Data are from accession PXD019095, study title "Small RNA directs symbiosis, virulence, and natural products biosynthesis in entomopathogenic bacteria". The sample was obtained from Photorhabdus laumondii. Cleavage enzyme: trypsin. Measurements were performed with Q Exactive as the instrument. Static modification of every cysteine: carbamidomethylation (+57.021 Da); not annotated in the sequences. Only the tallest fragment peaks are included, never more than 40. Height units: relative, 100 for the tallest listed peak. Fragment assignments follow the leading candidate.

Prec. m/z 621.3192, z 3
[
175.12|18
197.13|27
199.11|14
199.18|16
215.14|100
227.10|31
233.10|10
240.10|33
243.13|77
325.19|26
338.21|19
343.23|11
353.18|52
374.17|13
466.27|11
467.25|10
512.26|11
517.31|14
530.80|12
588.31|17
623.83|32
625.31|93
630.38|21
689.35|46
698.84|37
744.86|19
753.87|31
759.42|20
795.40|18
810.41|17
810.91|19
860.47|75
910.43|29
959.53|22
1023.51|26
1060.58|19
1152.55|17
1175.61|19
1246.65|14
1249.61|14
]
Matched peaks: 343.23 = y3 +PVK; 630.38 = y5 +MR; 759.42 = y6 +E; 860.47 = y7 +T; 959.53 = y8 +V; 1060.58 = y9 +T; 530.80 = y9^2; 1175.61 = y10 +D; 588.31 = y10^2; 1246.65 = y11 +A; 623.83 = y11^2; 689.35 = y12^2 +M; 753.87 = y13^2 +E; 810.41 = y14^2 +L; 243.13 = b2 +EL; 744.86 = y13-H2O^2; 338.21 = b3-H2O; 467.25 = b4-H2O; 215.14 = a2; 197.13 = int(PV); 374.17 = int(LEM); 810.91 = y14^2 13C
Peptide call: ELLEMADTVTEMRPVK, secure, 99%
PTMs: none
Theoretical neutral mass: 1860.9325 Da
Error: +1.7 ppm
Cleavages seen: 11 of 15
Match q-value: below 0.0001
Source protein: Corrinoid adenosyltransferase (cobO, A0A6L9JXH7)
Position in protein: 166-181
Stretches of unproven order: E1-L2, M12-R13, P14-K16